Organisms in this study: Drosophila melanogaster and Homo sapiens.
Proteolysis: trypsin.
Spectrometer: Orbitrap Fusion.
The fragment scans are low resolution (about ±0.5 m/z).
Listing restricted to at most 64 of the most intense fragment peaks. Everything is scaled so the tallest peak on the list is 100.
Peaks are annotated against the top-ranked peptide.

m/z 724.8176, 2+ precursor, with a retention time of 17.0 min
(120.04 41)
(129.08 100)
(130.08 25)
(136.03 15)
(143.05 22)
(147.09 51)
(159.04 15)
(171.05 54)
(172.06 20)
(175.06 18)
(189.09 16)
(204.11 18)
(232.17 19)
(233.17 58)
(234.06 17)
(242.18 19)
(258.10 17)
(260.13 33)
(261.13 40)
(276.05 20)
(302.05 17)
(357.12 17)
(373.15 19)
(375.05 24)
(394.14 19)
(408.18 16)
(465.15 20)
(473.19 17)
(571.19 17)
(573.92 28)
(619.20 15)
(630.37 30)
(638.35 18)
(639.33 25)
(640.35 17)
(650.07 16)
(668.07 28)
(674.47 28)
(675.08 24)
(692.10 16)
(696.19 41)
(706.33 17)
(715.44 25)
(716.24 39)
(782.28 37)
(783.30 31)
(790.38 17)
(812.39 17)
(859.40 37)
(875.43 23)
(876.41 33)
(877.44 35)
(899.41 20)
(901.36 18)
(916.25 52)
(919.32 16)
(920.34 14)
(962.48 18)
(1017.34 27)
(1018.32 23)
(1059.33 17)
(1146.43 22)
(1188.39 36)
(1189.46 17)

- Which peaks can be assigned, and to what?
  y1 +K 147.09, y2 +S 234.06, y3 +C[Carbamidomethyl] 394.14, y4 +A 465.15, y6 +C[Carbamidomethyl]A 696.19, y7 +Y 859.40, y8 +G 916.25, y9 +T 1017.34, y11 +GN 1188.39, b2 +LF 261.13, y1-H2O 129.08, a2 233.17, prec-H2O++ 716.24, F immonium 120.04, Y immonium 136.03, y11 13C 1189.46

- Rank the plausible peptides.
  * LFGNTGYC[Carbamidomethyl]AAC[Carbamidomethyl]SK [high, 99%]

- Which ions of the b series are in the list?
  b2.

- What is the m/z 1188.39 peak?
  At m/z 1188.39: y11, corresponding to the last 11 residues (GNTGYCAACSK), charge 1+.